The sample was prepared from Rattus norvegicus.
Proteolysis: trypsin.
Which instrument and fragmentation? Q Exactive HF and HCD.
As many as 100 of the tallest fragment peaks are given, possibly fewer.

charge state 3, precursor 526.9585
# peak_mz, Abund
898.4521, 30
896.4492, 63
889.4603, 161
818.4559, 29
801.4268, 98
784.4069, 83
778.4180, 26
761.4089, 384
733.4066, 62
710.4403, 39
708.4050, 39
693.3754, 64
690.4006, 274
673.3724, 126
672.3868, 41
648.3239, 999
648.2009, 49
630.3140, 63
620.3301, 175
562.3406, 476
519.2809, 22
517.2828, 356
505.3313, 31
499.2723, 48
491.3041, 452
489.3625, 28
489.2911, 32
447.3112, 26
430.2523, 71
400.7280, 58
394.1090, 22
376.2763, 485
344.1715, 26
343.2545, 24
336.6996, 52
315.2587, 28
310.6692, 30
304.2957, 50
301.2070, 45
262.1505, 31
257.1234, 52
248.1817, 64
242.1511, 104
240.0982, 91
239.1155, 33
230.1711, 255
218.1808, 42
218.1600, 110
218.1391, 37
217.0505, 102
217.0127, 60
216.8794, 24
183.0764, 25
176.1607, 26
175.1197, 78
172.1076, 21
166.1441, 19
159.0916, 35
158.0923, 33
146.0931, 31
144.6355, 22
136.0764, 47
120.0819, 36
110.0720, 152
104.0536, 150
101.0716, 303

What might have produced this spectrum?
[TMT6plex]-AESMLQQADK[TMT6plex] (firm)

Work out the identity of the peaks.
101.0716 → immonium Q
104.0536 → immonium M
230.1711 → whole tag
242.1511 → int(LQ)
257.1234 → int(QQ)
301.2070 → b1+
336.6996 → y4-H2O++
376.2763 → y1+
400.7280 → y5-H2O++
430.2523 → b2+
489.2911 → a3+
491.3041 → y2+
499.2723 → b3-H2O+
517.2828 → b3+
562.3406 → y3+
620.3301 → a4+
630.3140 → b4-H2O+
648.3239 → b4+
672.3868 → y4-H2O+
673.3724 → y4-NH3+
690.4006 → y4+
761.4089 → b5+
801.4268 → y5-NH3+
818.4559 → y5+
889.4603 → b6+

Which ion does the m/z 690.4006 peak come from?
m/z 690.4006 corresponds to y4+, i.e. the last 4 residues (QADK), charge 1+.

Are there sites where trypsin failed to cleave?
None present.